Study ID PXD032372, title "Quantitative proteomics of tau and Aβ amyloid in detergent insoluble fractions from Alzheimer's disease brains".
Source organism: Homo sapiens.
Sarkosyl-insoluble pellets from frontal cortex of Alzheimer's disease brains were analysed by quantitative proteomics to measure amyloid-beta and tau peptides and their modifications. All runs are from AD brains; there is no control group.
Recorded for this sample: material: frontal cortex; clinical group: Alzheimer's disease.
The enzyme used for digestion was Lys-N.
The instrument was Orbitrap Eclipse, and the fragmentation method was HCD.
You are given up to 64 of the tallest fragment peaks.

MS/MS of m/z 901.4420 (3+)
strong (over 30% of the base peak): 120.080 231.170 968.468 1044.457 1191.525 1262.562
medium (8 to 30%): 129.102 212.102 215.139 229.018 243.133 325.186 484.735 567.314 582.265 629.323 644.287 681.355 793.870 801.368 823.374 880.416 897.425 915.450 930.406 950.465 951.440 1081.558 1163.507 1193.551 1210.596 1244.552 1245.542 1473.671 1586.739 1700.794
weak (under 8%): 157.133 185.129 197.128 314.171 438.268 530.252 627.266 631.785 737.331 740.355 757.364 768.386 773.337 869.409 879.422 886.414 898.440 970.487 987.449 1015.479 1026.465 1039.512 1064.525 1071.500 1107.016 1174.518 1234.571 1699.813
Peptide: KDATNVGDEGGFAPNILENSEALELV
Est. probability: 99%
Other contenders: none
Elemental formula: C116H184N30O44
Calculated monoisotopic mass: 2701.3083 Da
Mass error: -1.5 ppm
Backbone bonds with an ion: 13 of 25
From protein: Gamma-enolase (ENO2, P09104)
Protein positions: 202-227
Taxon: Homo sapiens
Measured neutral mass: 2701.304 Da
Order not shown by the fragments: K1-N5, G7-D8, P14-N15, E18-S20, E21-E24, L25-V26
Ions assigned:
1262.562 b13
120.080 F immonium
231.170 y2
1044.457 b11
1191.525 b12
212.102 int PN
243.133 int LE
629.323 b6
325.186 int PNI
793.870 b16^2+
567.314 int PNILE
801.368 b8
215.139 int LE-28
1586.739 b16
930.406 b9
1245.542 b13-17
681.355 int PNILEN
1473.671 b15
1244.552 b13-18
314.171 int EAL
1699.813 b17
1015.479 b20^2+
438.268 int PNIL
530.252 b5
1234.571 a13
1071.500 b21-17^2+
631.785 b13^2+
185.129 int AL
987.449 b10
737.331 b15^2+
1107.016 b22-17^2+
157.133 int AL-28